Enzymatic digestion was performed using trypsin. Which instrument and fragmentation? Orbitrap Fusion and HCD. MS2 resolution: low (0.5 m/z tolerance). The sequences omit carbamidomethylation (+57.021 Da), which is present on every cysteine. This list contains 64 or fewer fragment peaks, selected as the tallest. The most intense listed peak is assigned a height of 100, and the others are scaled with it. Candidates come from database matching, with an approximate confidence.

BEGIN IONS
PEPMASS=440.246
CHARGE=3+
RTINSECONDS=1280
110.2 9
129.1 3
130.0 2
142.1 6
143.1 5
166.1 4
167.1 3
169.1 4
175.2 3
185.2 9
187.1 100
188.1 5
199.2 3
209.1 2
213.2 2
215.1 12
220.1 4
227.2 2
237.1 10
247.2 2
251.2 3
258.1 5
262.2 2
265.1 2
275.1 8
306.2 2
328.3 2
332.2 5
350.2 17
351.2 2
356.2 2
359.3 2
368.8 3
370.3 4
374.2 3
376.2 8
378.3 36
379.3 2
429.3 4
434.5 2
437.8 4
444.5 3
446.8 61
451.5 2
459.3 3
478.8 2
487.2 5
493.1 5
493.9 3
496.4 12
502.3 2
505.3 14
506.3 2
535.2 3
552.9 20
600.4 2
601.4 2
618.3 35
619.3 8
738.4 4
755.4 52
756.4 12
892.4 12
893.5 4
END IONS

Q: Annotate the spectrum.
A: 187.1 = a2; 446.8 = y7 2+; 755.4 = y6; 378.3 = y6 2+; 618.3 = y5; 552.9 = y9 2+; 505.3 = y4; 892.4 = y7; 496.4 = y8 2+; 215.1 = b2; 756.4 = y6 M+1; 110.2 = immonium H; 376.2 = y3; 619.3 = y5 M+1; 893.5 = y7 M+1; 175.2 = y1; 328.3 = b3; 262.2 = y2; 506.3 = y4 M+1

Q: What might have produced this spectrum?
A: TIIVHHLENSR
Est. probability: 0.99
Not ruled out: nothing close

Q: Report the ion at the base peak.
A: mz=187.1; ion=a2; description=the first 2 residues (TI), charge 1+, minus CO

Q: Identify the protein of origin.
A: glutathione transferase (SB4_12350, A0A147IRJ5, Sphingomonas sanguinis), residues 2 to 12 (other genes whose proteins hold it: 4).

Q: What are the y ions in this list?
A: y1, y2, y3, y4, y5, y6, y7, y8 and y9.

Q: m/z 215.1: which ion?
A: For m/z 215.1, the assignment is b2: the first 2 residues (TI), charge 1+.